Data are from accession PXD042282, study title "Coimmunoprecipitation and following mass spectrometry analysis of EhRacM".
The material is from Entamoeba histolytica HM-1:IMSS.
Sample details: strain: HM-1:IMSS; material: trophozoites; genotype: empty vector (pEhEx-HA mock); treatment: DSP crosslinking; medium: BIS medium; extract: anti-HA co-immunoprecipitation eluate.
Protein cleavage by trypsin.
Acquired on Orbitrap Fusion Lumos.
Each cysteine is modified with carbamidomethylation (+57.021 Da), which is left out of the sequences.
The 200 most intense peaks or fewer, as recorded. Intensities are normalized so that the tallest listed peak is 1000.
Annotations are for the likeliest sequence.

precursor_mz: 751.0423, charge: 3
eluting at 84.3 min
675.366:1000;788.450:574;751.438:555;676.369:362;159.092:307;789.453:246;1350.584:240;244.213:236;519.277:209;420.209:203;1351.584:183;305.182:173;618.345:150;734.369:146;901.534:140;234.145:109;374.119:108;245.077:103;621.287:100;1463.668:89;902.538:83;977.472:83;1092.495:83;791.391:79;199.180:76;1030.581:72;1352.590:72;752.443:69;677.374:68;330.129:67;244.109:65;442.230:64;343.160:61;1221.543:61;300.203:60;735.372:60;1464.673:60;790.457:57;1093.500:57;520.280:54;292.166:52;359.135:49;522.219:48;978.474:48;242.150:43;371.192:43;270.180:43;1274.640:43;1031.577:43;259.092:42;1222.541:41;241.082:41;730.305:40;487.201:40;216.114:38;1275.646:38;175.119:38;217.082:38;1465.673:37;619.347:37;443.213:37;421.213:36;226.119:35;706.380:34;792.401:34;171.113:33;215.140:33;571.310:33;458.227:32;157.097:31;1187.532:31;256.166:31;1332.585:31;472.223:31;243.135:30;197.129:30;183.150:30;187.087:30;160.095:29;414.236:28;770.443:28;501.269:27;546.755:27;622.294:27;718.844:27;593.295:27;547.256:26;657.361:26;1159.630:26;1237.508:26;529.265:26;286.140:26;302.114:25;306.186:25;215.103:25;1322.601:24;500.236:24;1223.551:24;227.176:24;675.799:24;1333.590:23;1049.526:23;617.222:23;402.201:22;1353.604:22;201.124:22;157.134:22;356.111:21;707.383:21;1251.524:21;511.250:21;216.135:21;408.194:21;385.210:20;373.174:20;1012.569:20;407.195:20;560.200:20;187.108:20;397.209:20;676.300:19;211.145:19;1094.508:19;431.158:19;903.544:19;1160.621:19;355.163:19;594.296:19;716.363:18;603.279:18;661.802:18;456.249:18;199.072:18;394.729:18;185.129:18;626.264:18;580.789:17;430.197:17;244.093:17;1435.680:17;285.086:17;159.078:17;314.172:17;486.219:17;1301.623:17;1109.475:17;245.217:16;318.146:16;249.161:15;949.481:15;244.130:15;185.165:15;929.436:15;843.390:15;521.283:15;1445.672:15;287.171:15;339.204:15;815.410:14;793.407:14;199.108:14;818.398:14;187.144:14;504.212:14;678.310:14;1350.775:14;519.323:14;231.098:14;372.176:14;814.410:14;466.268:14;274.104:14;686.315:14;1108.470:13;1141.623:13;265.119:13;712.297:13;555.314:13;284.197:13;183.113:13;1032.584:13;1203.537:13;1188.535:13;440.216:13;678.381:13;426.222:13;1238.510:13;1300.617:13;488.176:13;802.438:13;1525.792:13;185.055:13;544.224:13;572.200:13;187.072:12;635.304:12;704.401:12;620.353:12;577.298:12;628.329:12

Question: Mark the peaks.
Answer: y2 +SK at 234.145, y3 +A at 305.182, y4 +D at 420.209, y5 +V at 519.277, y6 +V at 618.345, y7 +G at 675.366, y8 +I at 788.450, y8 2+ at 394.729, y9 +I at 901.534, y10 +E at 1030.581, y11 +E at 1159.630, y12 +D at 1274.640, b2 +YK at 292.166, b3 +D at 407.195, b4 +D at 522.219, b5 +V at 621.287, b6 +L at 734.369, b7 +G at 791.391, b8 +W at 977.472, b9 +D at 1092.495, b9 2+ at 546.755, b10 +E at 1221.543, b11 +E at 1350.584, b11 2+ at 675.799, b12 +I at 1463.668, y2-H2O at 216.135, y3-H2O at 287.171, y4-H2O at 402.201, y5-H2O at 501.269, y7-H2O at 657.361, y8-H2O at 770.443, y10-H2O at 1012.569, y11-H2O 2+ at 571.310, b4-H2O at 504.212, b5-H2O at 603.279, b6-H2O at 716.363, b10-H2O at 1203.537, b11-H2O at 1332.585, a5 at 593.295, a6 at 706.380, a8 at 949.481, a12 at 1435.680, internal GV at 157.097, internal AS at 159.078, internal LG at 171.113, internal DA at 187.072, internal DV-CO at 187.108, internal II-CO at 199.180, internal DV at 215.103, internal EI-CO at 215.140, internal GW-CO at 216.114, internal DE-CO at 217.082, internal II at 227.176, internal EE-CO at 231.098, internal EE-H2O at 241.082, internal EI at 243.135, internal GW at 244.109, internal KD at 244.130, internal DE at 245.077, internal GVV at 256.166, internal EE at 259.092, internal VLG at 270.180, internal DAS at 274.104, internal IIG at 284.197, internal VDA at 286.140, internal WD at 302.114, internal VVD at 314.172, internal DDV at 330.129, internal DEE-H2O at 356.111, internal GWD at 359.135, internal GVVD at 371.192, internal EEI at 372.176, internal VDAS at 373.174, internal DEE at 374.119, internal DVLG at 385.210, internal WDE at 431.158, internal DDVL at 443.213, internal KDDV at 458.227, internal DEEI at 487.201, internal GWDE at 488.176, internal WDEE at 560.200, immonium W at 159.092, immonium W iso1 at 160.095, y3 iso1 at 306.186, y4 iso1 at 421.213, y5 iso1 at 520.280, y5 iso2 at 521.283, b9 2+ iso1 at 547.256, a5 iso1 at 594.296, y6 iso1 at 619.347, y6 iso2 at 620.353, b5 iso1 at 622.294, b11 2+ iso1 at 676.300, y7 iso1 at 676.369, y7 iso2 at 677.374, y7 iso3 at 678.381, a6 iso1 at 707.383, b6 iso1 at 735.372, y8 iso1 at 789.453, y8 iso2 at 790.457, b7 iso1 at 792.401, b7 iso2 at 793.407, y9 iso1 at 902.538, y9 iso2 at 903.544, b8 iso1 at 978.474, y10 iso1 at 1031.577, y10 iso2 at 1032.584, b9 iso1 at 1093.500, b9 iso2 at 1094.508, b10 iso1 at 1222.541, b10 iso2 at 1223.551, y12 iso1 at 1275.646, b11-H2O iso1 at 1333.590, b11 iso1 at 1351.584, b11 iso2 at 1352.590, b11 iso3 at 1353.604, b12 iso1 at 1464.673, b12 iso2 at 1465.673

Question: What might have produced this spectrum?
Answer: YKDDVLGWDEEIIGVVDASK
Match probability: 0.99
Could also be: n/a

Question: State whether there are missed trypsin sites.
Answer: Yes, 1; the enzyme did not cut after K2.